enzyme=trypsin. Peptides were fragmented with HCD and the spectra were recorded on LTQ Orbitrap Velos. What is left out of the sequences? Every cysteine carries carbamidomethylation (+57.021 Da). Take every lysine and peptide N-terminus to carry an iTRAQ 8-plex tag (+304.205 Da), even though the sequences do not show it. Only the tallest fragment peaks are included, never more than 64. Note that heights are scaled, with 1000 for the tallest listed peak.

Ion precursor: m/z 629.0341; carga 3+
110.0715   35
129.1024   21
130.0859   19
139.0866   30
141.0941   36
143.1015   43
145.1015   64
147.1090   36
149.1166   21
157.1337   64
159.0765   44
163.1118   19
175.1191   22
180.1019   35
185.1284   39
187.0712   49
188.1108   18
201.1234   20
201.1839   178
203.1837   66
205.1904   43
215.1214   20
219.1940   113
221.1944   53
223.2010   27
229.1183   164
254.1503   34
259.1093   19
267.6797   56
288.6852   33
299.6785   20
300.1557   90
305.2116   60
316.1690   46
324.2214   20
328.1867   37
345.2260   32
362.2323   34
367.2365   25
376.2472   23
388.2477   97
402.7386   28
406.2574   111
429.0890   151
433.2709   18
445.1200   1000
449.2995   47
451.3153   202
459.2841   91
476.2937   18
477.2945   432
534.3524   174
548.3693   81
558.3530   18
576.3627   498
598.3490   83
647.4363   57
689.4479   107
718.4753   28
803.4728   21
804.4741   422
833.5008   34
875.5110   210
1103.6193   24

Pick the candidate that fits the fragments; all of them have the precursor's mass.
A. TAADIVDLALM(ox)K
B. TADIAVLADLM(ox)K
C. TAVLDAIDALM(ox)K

C

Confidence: 99%
Annotation: 157.1337 -> AI-CO internal; 159.0765 -> DA-CO internal; 185.1284 -> AI internal; 187.0712 -> DA internal; 201.1234 -> LD-CO internal; 229.1183 -> LD internal; 267.6797 -> y2-CH4SO^2; 299.6785 -> y2^2; 300.1557 -> LDA internal; 305.2116 -> tag ion; 328.1867 -> VLD internal; 406.2574 -> b1; 449.2995 -> a2; 451.3153 -> y1; 459.2841 -> b2-H2O; 477.2945 -> b2; 534.3524 -> y2-CH4SO; 548.3693 -> a3; 558.3530 -> b3-H2O; 576.3627 -> b3; 598.3490 -> y2; 647.4363 -> y3-CH4SO; 689.4479 -> b4; 718.4753 -> y4-CH4SO; 804.4741 -> b5; 833.5008 -> y5-CH4SO; 875.5110 -> b6; 1103.6193 -> b8